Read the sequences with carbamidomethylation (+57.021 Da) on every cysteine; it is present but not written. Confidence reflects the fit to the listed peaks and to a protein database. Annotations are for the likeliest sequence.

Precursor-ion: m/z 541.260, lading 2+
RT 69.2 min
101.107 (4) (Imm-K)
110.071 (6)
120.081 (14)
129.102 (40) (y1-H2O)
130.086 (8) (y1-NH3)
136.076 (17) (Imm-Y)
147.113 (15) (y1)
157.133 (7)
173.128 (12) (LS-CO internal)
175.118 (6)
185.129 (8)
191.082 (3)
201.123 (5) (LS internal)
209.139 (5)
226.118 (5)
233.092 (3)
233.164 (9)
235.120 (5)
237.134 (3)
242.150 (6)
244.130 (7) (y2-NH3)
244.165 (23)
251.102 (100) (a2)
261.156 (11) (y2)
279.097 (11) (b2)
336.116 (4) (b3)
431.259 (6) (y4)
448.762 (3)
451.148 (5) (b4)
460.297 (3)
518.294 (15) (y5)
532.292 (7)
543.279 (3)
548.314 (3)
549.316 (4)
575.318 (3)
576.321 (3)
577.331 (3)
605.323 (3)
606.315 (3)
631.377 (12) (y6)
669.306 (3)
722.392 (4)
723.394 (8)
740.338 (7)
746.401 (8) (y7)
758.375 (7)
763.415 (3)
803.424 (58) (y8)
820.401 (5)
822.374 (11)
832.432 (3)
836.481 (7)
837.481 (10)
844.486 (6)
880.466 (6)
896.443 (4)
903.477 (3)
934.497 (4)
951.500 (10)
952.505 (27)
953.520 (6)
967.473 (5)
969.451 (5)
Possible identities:
1. DYGDLSGLNK 0.99
Mods: none | Intensity explained: 54% | Bonds covered: 7 of 9 | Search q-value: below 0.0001 | Residues whose order the peaks leave open: D1-Y2, G7-L8

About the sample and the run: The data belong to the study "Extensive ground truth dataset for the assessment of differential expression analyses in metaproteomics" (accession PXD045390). The proteins had been digested by trypsin. Measured on Orbitrap Exploris 480 (HCD).